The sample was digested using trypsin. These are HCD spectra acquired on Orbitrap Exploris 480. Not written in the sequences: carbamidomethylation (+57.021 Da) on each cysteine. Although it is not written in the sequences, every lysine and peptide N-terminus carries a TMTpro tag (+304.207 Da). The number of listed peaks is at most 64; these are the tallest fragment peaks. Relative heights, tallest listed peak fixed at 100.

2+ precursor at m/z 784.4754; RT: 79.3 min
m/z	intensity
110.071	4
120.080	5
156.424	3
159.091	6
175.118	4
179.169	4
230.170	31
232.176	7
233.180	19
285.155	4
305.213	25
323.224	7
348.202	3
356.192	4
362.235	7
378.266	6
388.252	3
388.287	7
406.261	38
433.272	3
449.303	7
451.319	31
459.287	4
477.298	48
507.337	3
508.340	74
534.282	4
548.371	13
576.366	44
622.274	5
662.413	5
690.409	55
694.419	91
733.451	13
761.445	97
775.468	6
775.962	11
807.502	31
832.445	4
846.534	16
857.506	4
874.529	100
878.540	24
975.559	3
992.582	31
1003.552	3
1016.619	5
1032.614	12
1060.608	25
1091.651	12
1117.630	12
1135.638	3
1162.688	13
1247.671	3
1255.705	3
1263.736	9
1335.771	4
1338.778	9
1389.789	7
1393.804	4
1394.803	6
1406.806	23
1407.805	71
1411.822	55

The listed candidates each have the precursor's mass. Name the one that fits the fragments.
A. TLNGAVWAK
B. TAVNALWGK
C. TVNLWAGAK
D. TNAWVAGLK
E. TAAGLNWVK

Answer B: TAVNALWGK.

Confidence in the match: 0.99
Explained peaks:
159.091 W immonium
285.155 int(AVN)
305.213 cleaved tag
356.192 int(AVNA)
378.266 a1
406.261 b1
449.303 a2
451.319 y1
459.287 b2-H2O
477.298 b2
508.340 y2
548.371 a3
576.366 b3
662.413 a4
690.409 b4
694.419 y3
733.451 a5
761.445 b5
775.468 p-H2O++
775.962 p-NH3++
807.502 y4
846.534 a6
857.506 b6-NH3
874.529 b6
878.540 y5
975.559 y6-NH3
992.582 y6
1032.614 a7
1060.608 b7
1091.651 y7
1117.630 b8
1162.688 y8